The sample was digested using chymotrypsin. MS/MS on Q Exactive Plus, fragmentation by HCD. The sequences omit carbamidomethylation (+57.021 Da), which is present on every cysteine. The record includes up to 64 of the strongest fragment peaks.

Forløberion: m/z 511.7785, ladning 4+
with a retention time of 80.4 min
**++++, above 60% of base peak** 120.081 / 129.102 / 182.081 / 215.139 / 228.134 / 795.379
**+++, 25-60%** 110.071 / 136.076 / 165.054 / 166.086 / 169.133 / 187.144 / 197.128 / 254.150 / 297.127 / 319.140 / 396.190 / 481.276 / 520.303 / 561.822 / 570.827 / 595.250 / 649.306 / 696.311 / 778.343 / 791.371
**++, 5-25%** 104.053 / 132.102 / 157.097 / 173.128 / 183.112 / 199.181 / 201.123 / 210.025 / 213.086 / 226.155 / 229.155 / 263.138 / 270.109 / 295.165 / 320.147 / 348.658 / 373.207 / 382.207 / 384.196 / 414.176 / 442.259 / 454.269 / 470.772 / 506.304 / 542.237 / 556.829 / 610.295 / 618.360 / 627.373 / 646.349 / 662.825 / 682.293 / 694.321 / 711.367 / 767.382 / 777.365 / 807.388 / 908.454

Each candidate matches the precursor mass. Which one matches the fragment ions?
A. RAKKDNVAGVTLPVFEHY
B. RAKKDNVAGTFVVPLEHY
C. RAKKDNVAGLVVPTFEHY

Candidate A.

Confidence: 0.99
Peak identities: 110.071 is imm(H), 120.081 is imm(F), 136.076 is imm(Y), 182.081 is y_1, 228.134 is internal VAG, 319.140 is y_2, 396.190 is y_6++, 414.176 is internal FEH, 442.259 is b_8++, 470.772 is b_9++, 520.303 is b_10++, 561.822 is b_11-H2O++, 570.827 is b_11++, 595.250 is y_4, 610.295 is internal PVFEH, 618.360 is b_12-H2O++, 627.373 is b_12++, 694.321 is y_5, 791.371 is y_6